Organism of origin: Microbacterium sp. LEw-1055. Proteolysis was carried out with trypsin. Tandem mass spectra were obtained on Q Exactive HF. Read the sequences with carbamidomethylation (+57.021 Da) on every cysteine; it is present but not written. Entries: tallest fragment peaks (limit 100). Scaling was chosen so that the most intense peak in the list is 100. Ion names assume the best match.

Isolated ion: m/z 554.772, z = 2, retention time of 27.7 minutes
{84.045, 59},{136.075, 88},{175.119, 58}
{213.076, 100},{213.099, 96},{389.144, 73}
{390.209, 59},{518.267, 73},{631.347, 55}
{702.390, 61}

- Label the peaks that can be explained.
  136.075 [Y immonium] | 518.267 [y4] | 389.144 [b3-H2O] | 702.390 [y6] | 84.045 [E-H2O immonium] | 390.209 [y3] | 175.119 [y1] | 631.347 [y5]

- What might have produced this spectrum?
  ENYALQSQR
Match probability: 0.99

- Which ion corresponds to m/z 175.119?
  m/z 175.119 is labelled y1, which refers to the last residue (R), charge 1+.

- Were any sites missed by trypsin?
  None.